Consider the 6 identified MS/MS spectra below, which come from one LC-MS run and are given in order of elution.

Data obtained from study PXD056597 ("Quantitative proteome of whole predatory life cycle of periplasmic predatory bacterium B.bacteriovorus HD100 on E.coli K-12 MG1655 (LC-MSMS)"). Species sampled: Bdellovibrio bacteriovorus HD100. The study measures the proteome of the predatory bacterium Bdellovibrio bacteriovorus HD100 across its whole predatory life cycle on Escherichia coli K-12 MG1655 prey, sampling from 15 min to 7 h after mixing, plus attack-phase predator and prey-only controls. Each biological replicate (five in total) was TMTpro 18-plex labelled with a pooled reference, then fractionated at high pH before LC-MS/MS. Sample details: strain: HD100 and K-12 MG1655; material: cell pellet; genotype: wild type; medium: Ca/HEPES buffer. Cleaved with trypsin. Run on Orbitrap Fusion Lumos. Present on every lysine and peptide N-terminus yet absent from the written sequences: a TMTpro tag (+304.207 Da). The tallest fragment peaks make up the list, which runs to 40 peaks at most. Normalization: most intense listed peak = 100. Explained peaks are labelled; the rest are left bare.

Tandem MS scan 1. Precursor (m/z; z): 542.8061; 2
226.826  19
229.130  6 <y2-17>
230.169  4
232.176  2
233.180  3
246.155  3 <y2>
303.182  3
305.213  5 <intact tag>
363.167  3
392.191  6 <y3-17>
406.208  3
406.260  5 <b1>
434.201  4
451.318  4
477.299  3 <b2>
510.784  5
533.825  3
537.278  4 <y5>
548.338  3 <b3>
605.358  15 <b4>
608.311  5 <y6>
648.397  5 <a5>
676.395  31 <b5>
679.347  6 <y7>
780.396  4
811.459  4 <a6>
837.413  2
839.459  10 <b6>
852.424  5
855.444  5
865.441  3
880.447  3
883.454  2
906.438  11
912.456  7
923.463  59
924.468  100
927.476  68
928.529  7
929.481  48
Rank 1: TAAGAYAR
Confidence: 99%
Other candidates: -
Formula: C41[13C]7H78N12[15N]2O14; Order taken from the database: A7-R8

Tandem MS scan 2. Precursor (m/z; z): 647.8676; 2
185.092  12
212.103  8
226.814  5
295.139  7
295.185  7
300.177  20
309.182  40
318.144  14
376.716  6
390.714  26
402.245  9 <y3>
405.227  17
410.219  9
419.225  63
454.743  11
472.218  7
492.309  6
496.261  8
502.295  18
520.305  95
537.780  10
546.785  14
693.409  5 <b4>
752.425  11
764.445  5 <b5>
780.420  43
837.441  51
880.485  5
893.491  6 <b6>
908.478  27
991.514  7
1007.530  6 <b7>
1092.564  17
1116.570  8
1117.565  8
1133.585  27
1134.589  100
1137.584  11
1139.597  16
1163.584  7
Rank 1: SSLTAENLR
Confidence: 90%
Other candidates: -
Formula: C48[13C]7H96N14[15N]2O19; Order taken from the database: S1-T4, L8-R9

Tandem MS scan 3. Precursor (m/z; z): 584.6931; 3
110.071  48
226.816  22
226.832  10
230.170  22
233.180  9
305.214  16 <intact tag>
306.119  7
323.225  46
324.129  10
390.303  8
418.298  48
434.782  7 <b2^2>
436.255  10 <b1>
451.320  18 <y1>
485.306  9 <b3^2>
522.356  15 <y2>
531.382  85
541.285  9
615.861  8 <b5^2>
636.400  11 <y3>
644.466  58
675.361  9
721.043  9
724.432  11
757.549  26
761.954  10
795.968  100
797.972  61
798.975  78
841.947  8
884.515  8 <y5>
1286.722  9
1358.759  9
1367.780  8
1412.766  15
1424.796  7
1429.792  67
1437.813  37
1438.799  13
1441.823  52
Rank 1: MKTFNAK
Confidence: 90%
Other candidates: -
Formula: C61[13C]21H137N13[15N]6O19S; Order taken from the database: none

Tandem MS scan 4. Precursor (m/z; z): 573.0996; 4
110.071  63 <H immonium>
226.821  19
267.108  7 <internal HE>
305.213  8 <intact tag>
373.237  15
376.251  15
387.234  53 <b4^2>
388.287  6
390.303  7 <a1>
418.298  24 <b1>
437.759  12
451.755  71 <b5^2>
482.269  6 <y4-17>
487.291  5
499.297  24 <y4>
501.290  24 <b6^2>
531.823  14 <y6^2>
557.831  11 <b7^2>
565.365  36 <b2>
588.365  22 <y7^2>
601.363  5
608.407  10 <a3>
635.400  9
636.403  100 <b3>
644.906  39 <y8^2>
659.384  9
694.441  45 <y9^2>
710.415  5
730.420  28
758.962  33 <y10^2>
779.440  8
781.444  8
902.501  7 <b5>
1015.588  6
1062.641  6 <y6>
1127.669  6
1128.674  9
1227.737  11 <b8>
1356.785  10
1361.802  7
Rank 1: IFAHEVLLMKPQVR
Confidence: 99%
Other candidates: -
Formula: C94[13C]14H179N23[15N]4O24S; Order taken from the database: M9-K10, P11-R14

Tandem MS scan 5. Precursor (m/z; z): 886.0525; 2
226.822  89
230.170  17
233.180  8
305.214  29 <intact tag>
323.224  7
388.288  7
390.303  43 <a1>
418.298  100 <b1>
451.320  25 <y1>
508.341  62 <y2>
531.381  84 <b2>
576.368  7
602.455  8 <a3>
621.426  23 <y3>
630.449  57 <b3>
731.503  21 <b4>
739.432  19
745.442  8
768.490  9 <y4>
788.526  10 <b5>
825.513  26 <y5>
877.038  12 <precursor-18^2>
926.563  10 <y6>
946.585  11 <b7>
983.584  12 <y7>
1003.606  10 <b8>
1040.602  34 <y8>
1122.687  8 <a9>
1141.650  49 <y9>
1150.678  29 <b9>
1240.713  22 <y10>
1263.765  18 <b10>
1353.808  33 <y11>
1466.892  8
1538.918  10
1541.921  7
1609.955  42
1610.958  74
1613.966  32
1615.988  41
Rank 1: ILVTGGTGFLGK
Confidence: 99%
Other candidates: -
Formula: C70[13C]14H141N15[15N]4O21; Order taken from the database: none

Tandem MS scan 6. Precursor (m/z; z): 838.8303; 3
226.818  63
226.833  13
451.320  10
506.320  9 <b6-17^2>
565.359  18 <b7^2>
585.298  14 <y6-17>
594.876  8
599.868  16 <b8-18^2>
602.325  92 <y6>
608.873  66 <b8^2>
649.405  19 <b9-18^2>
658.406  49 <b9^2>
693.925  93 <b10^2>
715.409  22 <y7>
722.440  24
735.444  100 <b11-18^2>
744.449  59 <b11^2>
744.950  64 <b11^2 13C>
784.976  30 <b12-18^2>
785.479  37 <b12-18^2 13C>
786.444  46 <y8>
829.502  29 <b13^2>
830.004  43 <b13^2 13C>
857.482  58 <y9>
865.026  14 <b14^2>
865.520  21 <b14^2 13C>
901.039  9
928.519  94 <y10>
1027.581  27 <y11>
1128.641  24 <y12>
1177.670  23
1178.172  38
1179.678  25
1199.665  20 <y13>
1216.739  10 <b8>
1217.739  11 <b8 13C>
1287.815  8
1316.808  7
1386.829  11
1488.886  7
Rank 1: LRPILMTSVATVAAAIPSATAR
Confidence: 90%
Other candidates: -
Formula: C105[13C]7H197N29[15N]2O31S; Order taken from the database: L1-T7, P17-R22